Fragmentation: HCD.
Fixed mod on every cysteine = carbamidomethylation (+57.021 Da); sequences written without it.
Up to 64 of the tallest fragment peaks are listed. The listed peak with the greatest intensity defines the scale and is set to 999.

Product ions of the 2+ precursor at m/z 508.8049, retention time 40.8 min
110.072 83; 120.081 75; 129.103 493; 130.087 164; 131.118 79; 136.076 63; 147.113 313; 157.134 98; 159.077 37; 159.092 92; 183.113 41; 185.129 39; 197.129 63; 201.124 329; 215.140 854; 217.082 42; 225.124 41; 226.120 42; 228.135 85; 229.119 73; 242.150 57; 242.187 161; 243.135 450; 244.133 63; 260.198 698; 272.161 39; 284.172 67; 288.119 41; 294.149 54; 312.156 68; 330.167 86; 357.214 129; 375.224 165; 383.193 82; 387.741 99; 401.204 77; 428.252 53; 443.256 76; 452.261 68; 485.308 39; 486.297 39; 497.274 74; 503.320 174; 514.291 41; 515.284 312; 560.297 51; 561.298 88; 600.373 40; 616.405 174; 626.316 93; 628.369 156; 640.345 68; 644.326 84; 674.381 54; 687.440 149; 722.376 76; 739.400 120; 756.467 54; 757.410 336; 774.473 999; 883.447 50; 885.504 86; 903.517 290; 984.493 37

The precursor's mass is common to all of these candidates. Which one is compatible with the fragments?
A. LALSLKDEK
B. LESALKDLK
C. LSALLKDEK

Answer: B
Tally of matched b and y ions: 4 for A, 15 for B and 5 for C.

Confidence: 99%
Explained peaks:
- 147.113: y1 +K
- 260.198: y2 +L
- 375.224: y3 +D
- 503.320: y4 +K
- 616.405: y5 +L
- 687.440: y6 +A
- 774.473: y7 +S
- 387.741: y7^2
- 903.517: y8 +E
- 452.261: y8^2
- 243.135: b2 +LE
- 330.167: b3 +S
- 401.204: b4 +A
- 514.291: b5 +L
- 757.410: b7 +KD
- 129.103: y1-H2O
- 130.087: y1-NH3
- 242.187: y2-H2O
- 357.214: y3-H2O
- 485.308: y4-H2O
- 486.297: y4-NH3
- 756.467: y7-H2O
- 885.504: y8-H2O
- 443.256: y8-H2O^2
- 225.124: b2-H2O
- 312.156: b3-H2O
- 383.193: b4-H2O
- 739.400: b7-H2O
- 215.140: a2
- 157.134: AL-CO internal
- 159.077: SA internal
- 185.129: AL internal
- 201.124: DL-CO internal
- 217.082: ES internal
- 229.119: DL internal
- 272.161: SAL internal
- 288.119: ESA internal
- 428.252: ALKD internal